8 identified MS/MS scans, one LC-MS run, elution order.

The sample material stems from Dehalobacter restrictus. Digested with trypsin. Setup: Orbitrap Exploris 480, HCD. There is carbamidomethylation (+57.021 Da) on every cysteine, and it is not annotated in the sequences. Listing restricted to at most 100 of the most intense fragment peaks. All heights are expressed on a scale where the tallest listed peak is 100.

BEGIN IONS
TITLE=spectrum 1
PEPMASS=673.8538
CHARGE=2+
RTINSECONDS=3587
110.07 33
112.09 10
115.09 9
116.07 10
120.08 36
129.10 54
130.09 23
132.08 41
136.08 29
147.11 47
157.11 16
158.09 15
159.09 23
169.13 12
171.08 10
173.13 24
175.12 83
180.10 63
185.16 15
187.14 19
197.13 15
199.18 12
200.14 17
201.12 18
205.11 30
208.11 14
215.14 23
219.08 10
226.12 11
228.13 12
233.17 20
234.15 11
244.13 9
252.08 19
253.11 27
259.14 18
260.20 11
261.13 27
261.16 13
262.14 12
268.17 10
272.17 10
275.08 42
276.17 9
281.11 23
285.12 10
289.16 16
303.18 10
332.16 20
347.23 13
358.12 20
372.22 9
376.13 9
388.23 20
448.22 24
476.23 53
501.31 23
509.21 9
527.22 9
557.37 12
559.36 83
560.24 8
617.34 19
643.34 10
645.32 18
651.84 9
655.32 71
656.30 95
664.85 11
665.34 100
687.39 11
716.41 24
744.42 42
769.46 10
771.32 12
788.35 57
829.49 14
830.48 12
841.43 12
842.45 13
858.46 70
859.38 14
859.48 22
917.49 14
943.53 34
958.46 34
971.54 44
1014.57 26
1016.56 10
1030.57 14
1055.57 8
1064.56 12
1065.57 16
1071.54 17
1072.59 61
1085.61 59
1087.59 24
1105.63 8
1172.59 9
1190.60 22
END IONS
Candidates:
#1 RCGWLDAVITR (99%)
Theoretical neutral mass: 1345.6925 Da; Residues the ladder does not order: G3-W4, L5-D6
Ion assignments: 112.09 imm(R-NH3), 157.11 y1-H2O, 158.09 y1-NH3, 159.09 imm(W), 175.12 y1, 259.14 y2-NH3, 276.17 y2, 372.22 y3-NH3, 559.36 y5, 560.24 b4, 655.32 b5-H2O, 656.30 b5-NH3, 664.85 precursor-H2O^2+, 665.34 precursor-NH3^2+, 769.46 y7-H2O, 771.32 b6-NH3, 788.35 b6, 859.38 b7, 958.46 b8, 1030.57 y9, 1071.54 b9, 1172.59 b10, 1190.60 y10

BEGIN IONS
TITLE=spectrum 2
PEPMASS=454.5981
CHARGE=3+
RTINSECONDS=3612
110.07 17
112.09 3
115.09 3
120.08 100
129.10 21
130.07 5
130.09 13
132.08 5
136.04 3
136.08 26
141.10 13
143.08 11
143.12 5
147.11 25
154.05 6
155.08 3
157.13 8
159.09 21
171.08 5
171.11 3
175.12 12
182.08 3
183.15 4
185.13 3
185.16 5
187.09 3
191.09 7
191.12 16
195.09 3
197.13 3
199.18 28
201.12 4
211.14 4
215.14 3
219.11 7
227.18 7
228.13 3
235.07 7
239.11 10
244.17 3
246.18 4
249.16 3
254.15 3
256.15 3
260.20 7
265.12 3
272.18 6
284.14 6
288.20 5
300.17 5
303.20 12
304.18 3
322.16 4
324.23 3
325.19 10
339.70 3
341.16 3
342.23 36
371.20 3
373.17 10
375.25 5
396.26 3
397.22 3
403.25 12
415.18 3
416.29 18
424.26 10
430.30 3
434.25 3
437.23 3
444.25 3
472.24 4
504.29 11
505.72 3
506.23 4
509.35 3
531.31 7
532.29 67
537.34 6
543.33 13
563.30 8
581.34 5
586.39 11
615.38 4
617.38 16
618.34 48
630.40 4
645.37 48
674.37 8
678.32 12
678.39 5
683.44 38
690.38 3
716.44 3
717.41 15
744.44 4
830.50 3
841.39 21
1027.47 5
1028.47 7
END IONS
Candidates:
#1 RFVELVSDLGVK (99%)
Theoretical neutral mass: 1360.7715 Da; Residues the ladder does not order: R1-F2
Ion assignments: 112.09 imm(R-NH3), 120.08 imm(F), 129.10 y1-H2O, 130.09 y1-NH3, 147.11 y1, 246.18 y2, 303.20 y3, 304.18 b2, 373.17 int. SDLG, 375.25 a3, 403.25 b3, 416.29 y4, 504.29 a4, 531.31 y5, 532.29 b4, 617.38 a5, 618.34 y6, 645.37 b5, 716.44 a6, 717.41 y7, 744.44 b6, 830.50 y8
Further peaks fit a co-eluting peptide: FALWYDEMKR, 3+, precursor 453.56. Ions: 175.12 y1, 219.11 b2, 434.25 y3, 563.30 y4, 678.32 y5, 841.39 y6, 1027.47 y7

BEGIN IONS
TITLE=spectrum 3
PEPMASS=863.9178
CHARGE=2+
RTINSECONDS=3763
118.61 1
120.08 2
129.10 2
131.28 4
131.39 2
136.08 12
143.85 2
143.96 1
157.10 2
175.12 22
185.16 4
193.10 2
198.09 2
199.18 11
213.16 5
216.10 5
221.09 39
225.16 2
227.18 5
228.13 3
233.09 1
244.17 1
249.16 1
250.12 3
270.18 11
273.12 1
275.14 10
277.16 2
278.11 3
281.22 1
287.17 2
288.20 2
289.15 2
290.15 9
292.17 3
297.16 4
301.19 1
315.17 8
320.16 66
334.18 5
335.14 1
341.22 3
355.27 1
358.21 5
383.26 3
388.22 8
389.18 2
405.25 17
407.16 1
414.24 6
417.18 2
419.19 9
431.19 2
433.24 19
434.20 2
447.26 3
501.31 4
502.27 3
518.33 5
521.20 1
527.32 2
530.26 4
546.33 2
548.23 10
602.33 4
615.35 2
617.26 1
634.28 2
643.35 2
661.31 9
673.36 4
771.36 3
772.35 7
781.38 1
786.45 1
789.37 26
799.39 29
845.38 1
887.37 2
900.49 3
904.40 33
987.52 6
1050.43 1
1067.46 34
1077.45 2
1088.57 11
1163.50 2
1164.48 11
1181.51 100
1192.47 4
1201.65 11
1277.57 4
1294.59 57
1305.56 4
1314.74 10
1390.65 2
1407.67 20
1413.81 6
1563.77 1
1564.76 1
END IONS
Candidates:
#1 YGVLINYDQLEEDR (99%)
Theoretical neutral mass: 1725.8210 Da; Residues the ladder does not order: none
Ion assignments: 129.10 int. GV-CO, 136.08 imm(Y), 157.10 int. GV, 175.12 y1, 185.16 int. VL-CO, 193.10 a2, 199.18 int. LI-CO, 213.16 int. VL, 221.09 b2, 227.18 int. LI, 228.13 int. IN, 250.12 int. NY-CO, 270.18 int. GVL, 273.12 y2-NH3, 278.11 int. NY, 290.15 y2, 292.17 a3, 320.16 b3, 341.22 int. LIN, 383.26 int. GVLI, 405.25 a4, 407.16 int. YDQ, 419.19 y3, 433.24 b4, 518.33 a5, 521.20 int. NYDQ, 546.33 b5, 548.23 y4, 643.35 b6-NH3, 661.31 y5, 771.36 y6-H2O, 772.35 y6-NH3, 789.37 y6, 887.37 y7-NH3, 904.40 y7, 1050.43 y8-NH3, 1067.46 y8, 1163.50 y9-H2O, 1164.48 y9-NH3, 1181.51 y9, 1277.57 y10-NH3, 1294.59 y10, 1390.65 y11-NH3, 1407.67 y11, 1563.77 y13, 1564.76 y13 isotope
Further peaks fit a co-eluting peptide: NTVVILTSNIAGQEIR, 2+, precursor 864.49. Ions: 216.10 b2, 288.20 y2, 315.17 b3, 414.24 b4, 527.32 b5, 602.33 y5, 673.36 y6, 786.45 y7, 900.49 y8, 987.52 y9, 1088.57 y10, 1201.65 y11, 1314.74 y12, 1413.81 y13

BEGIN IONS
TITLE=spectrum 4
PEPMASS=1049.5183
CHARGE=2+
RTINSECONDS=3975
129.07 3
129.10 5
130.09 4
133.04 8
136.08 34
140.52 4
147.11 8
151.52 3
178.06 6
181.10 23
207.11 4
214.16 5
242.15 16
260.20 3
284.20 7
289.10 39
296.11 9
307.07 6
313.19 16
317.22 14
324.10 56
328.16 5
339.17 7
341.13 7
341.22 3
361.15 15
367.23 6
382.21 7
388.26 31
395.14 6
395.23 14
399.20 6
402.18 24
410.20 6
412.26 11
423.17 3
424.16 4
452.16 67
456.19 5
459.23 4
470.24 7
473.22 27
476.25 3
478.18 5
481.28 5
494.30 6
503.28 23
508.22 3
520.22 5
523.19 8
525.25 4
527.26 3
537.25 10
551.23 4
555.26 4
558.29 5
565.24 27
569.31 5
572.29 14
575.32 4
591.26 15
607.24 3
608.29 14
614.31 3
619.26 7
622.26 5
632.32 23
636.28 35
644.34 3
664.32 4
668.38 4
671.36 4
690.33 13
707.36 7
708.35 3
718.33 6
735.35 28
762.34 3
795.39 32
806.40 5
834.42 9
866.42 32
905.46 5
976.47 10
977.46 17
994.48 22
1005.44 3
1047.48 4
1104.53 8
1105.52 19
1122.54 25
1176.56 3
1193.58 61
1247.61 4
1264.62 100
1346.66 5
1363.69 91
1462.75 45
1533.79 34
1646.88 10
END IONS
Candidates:
#1 YCQLAVVAAQQAYEDAGLK (99%)
Theoretical neutral mass: 2097.0201 Da; Residues the ladder does not order: Y1-C2
Ion assignments: 129.07 int. AG, 129.10 y1-H2O, 130.09 y1-NH3, 133.04 imm(C(cam)), 136.08 imm(Y), 147.11 y1, 214.16 int. QL-CO, 242.15 int. QL, 260.20 y2, 284.20 int. LAV, 289.10 int. CQ, 296.11 a2, 313.19 int. QLA, 317.22 y3, 324.10 b2, 328.16 int. AQQ, 341.22 int. AVVA, 388.26 y4, 399.20 int. AAQQ, 402.18 int. CQL, 412.26 int. QLAV, 424.16 a3, 452.16 b3, 473.22 int. CQLA, 503.28 y5, 537.25 a4, 565.24 b4, 608.29 a5, 614.31 y6-H2O, 619.26 b5-NH3, 632.32 y6, 636.28 b5, 718.33 b6-NH3, 735.35 b6, 795.39 y7, 834.42 b7, 866.42 y8, 905.46 b8, 976.47 y9-H2O, 977.46 y9-NH3, 994.48 y9, 1104.53 y10-H2O, 1105.52 y10-NH3, 1122.54 y10, 1193.58 y11, 1264.62 y12, 1346.66 y13-NH3, 1363.69 y13, 1462.75 y14, 1533.79 y15, 1646.88 y16

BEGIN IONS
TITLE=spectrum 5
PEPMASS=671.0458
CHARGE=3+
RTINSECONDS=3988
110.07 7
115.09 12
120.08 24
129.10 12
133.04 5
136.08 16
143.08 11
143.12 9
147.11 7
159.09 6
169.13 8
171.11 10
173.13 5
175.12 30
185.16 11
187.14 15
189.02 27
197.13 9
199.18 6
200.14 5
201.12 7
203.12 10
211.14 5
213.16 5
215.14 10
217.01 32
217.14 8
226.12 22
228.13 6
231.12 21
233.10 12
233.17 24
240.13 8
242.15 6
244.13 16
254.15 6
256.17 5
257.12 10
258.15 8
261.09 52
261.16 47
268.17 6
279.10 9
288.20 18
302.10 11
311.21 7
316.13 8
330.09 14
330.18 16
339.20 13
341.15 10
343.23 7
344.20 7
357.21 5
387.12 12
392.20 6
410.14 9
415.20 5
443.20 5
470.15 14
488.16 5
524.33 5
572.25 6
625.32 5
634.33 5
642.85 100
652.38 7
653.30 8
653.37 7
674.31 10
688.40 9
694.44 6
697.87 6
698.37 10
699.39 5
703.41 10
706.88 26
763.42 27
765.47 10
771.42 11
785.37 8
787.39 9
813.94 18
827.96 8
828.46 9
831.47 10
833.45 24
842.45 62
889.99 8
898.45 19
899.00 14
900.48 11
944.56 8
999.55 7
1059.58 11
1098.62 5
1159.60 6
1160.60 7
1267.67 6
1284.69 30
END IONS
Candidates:
#1 AATILGSLPQDLQAEVTKR (99%)
Theoretical neutral mass: 2010.1110 Da; Residues the ladder does not order: G6-S7, P9-Q10, A14-K18
Ion assignments: 115.09 a2, 143.08 b2, 175.12 y1, 226.12 b3-H2O, 240.13 int. LGS-H2O, 244.13 b3, 258.15 int. LGS, 339.20 b4-H2O, 341.15 int. PQD, 357.21 b4, 634.33 y11-NH3^2+, 642.85 y11^2+, 699.39 y12^2+, 703.41 y6, 771.42 y14^2+, 827.96 y15^2+, 828.46 y15^2+ isotope, 831.47 y7, 944.56 y8, 1059.58 y9, 1267.67 y11-NH3, 1284.69 y11
Further peaks fit a co-eluting peptide: MIVVILPDTGER, 2+, precursor 671.87. Ions: 344.20 b3, 674.31 y6, 787.39 y7, 900.48 y8, 999.55 y9, 1098.62 y10

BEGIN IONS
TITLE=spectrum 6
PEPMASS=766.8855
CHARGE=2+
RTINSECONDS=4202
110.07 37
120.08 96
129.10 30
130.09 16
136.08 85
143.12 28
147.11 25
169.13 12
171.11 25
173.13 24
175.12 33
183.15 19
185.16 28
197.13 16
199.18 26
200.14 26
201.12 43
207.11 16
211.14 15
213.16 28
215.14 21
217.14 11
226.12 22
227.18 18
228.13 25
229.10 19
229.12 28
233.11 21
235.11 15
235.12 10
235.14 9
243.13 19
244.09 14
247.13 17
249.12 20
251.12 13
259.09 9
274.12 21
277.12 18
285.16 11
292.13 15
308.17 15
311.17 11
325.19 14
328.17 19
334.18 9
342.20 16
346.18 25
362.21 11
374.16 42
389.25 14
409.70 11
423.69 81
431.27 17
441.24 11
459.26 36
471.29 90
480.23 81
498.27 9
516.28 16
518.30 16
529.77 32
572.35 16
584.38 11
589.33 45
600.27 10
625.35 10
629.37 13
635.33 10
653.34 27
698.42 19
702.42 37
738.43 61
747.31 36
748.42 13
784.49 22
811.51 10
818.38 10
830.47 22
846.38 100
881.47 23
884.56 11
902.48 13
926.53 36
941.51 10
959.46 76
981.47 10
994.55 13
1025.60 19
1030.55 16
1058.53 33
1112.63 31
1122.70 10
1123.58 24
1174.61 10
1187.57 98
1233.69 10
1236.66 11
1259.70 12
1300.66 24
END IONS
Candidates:
#1 RGDAAEM(ox)VLVELVD (99%)
Theoretical neutral mass: 1531.7552 Da; Residues the ladder does not order: R1-E6, V13-D14
Ion assignments: 233.11 y2, 244.09 int. GDA, 342.20 int. LVE, 374.16 b7^2+, 423.69 b8^2+, 459.26 int. M(ox)VLV, 480.23 b9^2+, 529.77 b10^2+, 600.27 b6, 747.31 b7, 818.38 a8, 846.38 b8, 959.46 b9, 1058.53 b10, 1123.58 b11-CH4SO, 1187.57 b11, 1236.66 b12-CH4SO, 1300.66 b12
Further peaks fit a co-eluting peptide: AAMFSVDINLPQVK, 2+, precursor 766.91. Ions: 147.11 y1, 274.12 b3, 471.29 y4, 584.38 y5, 698.42 y6, 926.53 y8, 1025.60 y9, 1112.63 y10, 1259.70 y11

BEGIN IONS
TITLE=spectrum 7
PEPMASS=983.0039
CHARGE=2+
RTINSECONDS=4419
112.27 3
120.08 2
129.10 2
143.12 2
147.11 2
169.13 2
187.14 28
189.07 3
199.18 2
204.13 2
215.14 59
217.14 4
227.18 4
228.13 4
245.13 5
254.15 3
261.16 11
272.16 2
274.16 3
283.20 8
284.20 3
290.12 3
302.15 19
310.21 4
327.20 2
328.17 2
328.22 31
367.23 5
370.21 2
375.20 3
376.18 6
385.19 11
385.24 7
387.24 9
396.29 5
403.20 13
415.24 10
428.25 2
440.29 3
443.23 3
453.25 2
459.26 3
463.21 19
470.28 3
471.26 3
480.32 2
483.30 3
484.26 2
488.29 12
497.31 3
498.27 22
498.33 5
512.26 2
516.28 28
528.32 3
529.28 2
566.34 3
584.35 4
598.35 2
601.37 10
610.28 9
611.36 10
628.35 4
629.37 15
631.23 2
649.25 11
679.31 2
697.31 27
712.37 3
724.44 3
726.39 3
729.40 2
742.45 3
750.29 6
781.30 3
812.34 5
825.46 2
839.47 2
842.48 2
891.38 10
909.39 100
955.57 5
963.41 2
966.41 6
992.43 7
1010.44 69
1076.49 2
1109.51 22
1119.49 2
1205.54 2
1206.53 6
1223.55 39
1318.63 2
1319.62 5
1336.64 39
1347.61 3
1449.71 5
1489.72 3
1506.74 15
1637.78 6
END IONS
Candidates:
#1 TLIMGILNVTPDSFSDGGK (99%)
Theoretical neutral mass: 1963.9925 Da; Residues the ladder does not order: T1-L2
Ion assignments: 120.08 imm(F), 129.10 y1-H2O, 147.11 y1, 187.14 a2, 189.07 int. MG, 199.18 int. LI-CO, 204.13 y2, 215.14 b2, 217.14 int. IM-CO, 227.18 int. LI, 228.13 int. LN, 245.13 int. IM, 261.16 y3, 284.20 int. GIL, 302.15 int. IMG, 310.21 b3-H2O, 327.20 int. LNV, 328.22 b3, 376.18 y4, 415.24 int. LIMG, 428.25 int. LNVT, 440.29 int. ILNV, 459.26 b4, 463.21 y5, 488.29 a5, 498.27 b5-H2O, 516.28 b5, 601.37 a6, 610.28 y6, 611.36 b6-H2O, 629.37 b6, 649.25 int. PDSFSD, 679.31 y7-H2O, 697.31 y7, 724.44 b7-H2O, 742.45 b7, 812.34 y8, 839.47 b8-NH3, 891.38 y9-H2O, 909.39 y9, 955.57 b9, 992.43 y10-H2O, 1010.44 y10, 1109.51 y11, 1205.54 y12-H2O, 1206.53 y12-NH3, 1223.55 y12, 1318.63 y13-H2O, 1319.62 y13-NH3, 1336.64 y13, 1449.71 y14, 1489.72 y15-NH3, 1506.74 y15, 1637.78 y16

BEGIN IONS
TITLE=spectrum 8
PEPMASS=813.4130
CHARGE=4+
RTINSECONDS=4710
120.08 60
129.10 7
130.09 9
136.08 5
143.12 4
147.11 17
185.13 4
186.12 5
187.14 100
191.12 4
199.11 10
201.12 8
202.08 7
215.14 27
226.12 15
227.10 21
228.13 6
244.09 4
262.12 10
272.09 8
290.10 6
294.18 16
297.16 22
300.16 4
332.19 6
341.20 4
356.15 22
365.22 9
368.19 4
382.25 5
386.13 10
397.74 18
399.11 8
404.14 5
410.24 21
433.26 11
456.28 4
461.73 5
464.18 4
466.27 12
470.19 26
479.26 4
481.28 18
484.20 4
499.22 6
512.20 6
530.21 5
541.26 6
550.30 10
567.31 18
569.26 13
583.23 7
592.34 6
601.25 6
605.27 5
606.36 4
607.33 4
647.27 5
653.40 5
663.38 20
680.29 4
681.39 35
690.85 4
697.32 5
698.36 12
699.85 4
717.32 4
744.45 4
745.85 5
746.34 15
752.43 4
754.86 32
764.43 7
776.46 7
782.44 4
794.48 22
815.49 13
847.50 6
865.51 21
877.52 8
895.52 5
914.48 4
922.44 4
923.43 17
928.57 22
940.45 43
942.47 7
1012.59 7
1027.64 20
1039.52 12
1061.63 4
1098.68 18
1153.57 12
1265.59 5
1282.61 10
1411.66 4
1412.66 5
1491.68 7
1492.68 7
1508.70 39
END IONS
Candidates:
#1 TIPQAIASLLAFNSDSLPEENVQNMTTAFK (99%)
Theoretical neutral mass: 3249.6227 Da; Residues the ladder does not order: T1-I2, P3-S8, L10-L17, Q23-N24
Ion assignments: 120.08 imm(F), 129.10 y1-H2O, 130.09 y1-NH3, 147.11 y1, 185.13 int. AI, 187.14 a2, 199.11 int. PE-CO, 201.12 int. SL, 202.08 int. NS, 215.14 b2, 226.12 int. PQ, 227.10 int. PE, 228.13 int. VQ, 244.09 int. EN, 262.12 int. FN, 272.09 int. SDS-H2O, 290.10 int. SDS, 294.18 y2, 297.16 int. PQA, 332.19 int. LAF, 356.15 int. PEE, 365.22 y3, 404.14 int. NSDS, 410.24 int. IPQA, 461.73 y8-H2O^2+, 464.18 int. FNSD, 466.27 y4, 470.19 int. PEEN, 481.28 int. PQAIA, 567.31 y5, 569.26 int. PEENV, 606.36 b6-H2O, 697.32 int. PEENVQ, 698.36 y6, 745.85 y13-H2O^2+, 746.34 y13-NH3^2+, 754.86 y13^2+, 764.43 b8-H2O, 782.44 b8, 877.52 b9-H2O, 895.52 b9, 922.44 y8-H2O, 923.43 y8-NH3, 940.45 y8, 1039.52 y9, 1061.63 b11-H2O, 1153.57 y10, 1265.59 y11-NH3, 1282.61 y11, 1411.66 y12, 1412.66 y12 isotope, 1491.68 y13-NH3, 1492.68 y13-NH3 isotope, 1508.70 y13